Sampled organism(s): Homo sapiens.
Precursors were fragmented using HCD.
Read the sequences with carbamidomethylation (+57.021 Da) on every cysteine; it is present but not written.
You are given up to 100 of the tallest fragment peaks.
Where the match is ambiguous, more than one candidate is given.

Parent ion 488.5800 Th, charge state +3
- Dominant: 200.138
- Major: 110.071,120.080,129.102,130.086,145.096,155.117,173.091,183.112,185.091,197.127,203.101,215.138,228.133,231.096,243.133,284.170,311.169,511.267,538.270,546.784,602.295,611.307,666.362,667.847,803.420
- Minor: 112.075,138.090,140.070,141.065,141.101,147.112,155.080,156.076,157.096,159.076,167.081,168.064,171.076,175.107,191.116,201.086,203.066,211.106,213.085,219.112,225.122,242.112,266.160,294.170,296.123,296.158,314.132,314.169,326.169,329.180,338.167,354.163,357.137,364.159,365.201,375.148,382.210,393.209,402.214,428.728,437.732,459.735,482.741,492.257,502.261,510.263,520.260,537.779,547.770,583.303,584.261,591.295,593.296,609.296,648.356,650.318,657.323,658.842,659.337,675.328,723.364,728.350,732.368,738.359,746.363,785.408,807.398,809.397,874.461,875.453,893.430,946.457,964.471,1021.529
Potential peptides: {"ELEAFAHRPEHK": "99%"}
Explained intensity: 47%
Backbone bonds with an ion: 10 of 11
Source protein: Caspase-1 (CASP1, P29466)
Location: 214-225
Organism: Homo sapiens
Precursor neutral mass: 1462.718 Da
Peak identities: {"imm(H)": 110.071, "imm(F)": 120.080, "y_1-H2O": 129.102, "y_1-NH3": 130.086, "y_1": 147.112, "a_2": 215.138, "b_2-H2O": 225.122, "b_2": 243.133, "y_2-H2O": 266.160, "y_2": 284.170, "LEA-H2O internal": 296.158, "LEA internal": 314.169, "b_3-H2O": 354.163, "PEH internal": 364.159, "AHR internal": 365.201, "y_6-H2O²⁺": 393.209, "y_6²⁺": 402.214, "y_7-H2O²⁺": 428.728, "y_7²⁺": 437.732, "y_4-H2O": 492.257, "y_8-H2O²⁺": 502.261, "y_4": 510.263, "y_8²⁺": 511.267, "HRPE internal": 520.260, "y_9-H2O²⁺": 537.779, "y_9-NH3²⁺": 538.270, "y_9²⁺": 546.784, "y_10-H2O²⁺": 602.295, "y_10²⁺": 611.307, "y_5-H2O": 648.356, "b_11-H2O²⁺": 650.318, "y_11-H2O²⁺": 658.842, "y_11-NH3²⁺": 659.337, "y_5": 666.362, "y_11²⁺": 667.847, "parent²⁺": 732.368, "y_6-H2O": 785.408, "y_6": 803.420, "y_7": 874.461, "y_8": 1021.529}